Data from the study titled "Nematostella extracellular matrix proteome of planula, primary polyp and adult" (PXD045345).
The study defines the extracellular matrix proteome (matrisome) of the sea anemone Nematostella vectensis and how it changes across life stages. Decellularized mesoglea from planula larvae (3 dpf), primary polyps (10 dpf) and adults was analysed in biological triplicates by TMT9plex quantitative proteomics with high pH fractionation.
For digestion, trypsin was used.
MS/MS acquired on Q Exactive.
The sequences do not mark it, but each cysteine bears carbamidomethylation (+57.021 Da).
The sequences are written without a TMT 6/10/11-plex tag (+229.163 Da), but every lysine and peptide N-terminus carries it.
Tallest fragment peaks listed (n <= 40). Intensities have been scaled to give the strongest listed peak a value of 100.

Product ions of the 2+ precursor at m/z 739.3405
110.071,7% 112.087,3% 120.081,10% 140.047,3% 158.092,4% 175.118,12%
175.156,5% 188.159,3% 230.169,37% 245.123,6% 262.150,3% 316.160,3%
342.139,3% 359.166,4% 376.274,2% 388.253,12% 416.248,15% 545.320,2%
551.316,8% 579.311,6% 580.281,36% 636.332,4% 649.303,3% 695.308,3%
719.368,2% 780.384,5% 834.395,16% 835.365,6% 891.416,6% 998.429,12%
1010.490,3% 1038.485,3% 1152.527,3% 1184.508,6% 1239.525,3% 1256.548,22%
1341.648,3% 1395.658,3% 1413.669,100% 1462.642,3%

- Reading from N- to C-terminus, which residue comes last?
  Arginine, i.e. R.

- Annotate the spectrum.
  112.087 is imm. R-NH3; 120.081 is imm. F; 158.092 is y1-NH3+; 175.118 is y1+; 230.169 is tag ion; 245.123 is y2-NH3+; 262.150 is y2+; 359.166 is y3-NH3+; 388.253 is a1+; 416.248 is b1+; 551.316 is a2+; 579.311 is b2+; 580.281 is y5+; 636.332 is b3+; 695.308 is y6+; 719.368 is b4-CH4SO+; 834.395 is b5-CH4SO+; 835.365 is y8-CH4SO+; 891.416 is b6-CH4SO+; 998.429 is y9-CH4SO+; 1038.485 is b7-CH4SO+; 1152.527 is b8-CH4SO+

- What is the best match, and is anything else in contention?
  1) WYGM(+15.99)DGFNSR	very high